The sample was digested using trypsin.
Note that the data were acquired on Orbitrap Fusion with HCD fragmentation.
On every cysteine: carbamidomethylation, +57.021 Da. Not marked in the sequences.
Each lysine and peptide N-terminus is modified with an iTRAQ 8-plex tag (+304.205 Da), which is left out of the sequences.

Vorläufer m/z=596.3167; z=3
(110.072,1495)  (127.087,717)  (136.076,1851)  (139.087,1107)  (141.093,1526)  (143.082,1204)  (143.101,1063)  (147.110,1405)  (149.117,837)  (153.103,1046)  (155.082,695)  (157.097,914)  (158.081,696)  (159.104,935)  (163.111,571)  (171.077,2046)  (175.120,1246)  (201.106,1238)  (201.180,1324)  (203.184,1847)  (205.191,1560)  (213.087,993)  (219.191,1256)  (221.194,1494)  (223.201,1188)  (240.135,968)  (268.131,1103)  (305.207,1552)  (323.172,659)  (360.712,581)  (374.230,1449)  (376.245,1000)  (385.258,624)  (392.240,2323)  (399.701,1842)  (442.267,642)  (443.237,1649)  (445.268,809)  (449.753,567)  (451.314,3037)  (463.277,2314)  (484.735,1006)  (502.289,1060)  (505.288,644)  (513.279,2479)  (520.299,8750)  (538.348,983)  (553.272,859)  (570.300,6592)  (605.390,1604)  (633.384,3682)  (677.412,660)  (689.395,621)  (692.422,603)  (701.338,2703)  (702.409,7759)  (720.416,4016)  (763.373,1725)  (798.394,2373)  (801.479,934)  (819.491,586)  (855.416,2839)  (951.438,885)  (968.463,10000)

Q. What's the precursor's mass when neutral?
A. With 1.00728 as the proton mass, (m/z − 1.00728) × 3 = 1785.928 Da.

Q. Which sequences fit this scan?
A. SAGISVP[Oxidation]GPMGPSGPR
Chance of being right: 99%

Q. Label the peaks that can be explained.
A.
ion	m/z
y10	968.46
b3	520.30
b5-H2O	702.41
y6	570.30
b5	720.42
b4	633.38
y9	855.42
y7	701.34
y5	513.28
y8	798.39
b1	392.24
b2	463.28
internal-P[Oxidation]G	171.08
y8²⁺	399.70
a4	605.39
y1	175.12
internal-P[Oxidation]G-CO	143.08
internal-P[Oxidation]GP	268.13
b3-H2O	502.29
y10²⁺	484.74
b6-H2O	801.48
y10-NH3	951.44
y6-NH3	553.27
b2-H2O	445.27
internal-GP-CO	127.09
internal-GP	155.08
a5	692.42
b6	819.49

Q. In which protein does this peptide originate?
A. Alpha1 chain of type I collagen (COL1A1, A0A1S7J210), residues 174 to 189.

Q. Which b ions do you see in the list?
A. b1, b2, b3, b4, b5 and b6.

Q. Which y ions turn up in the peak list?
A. y1, y5, y6, y7, y8, y9 and y10.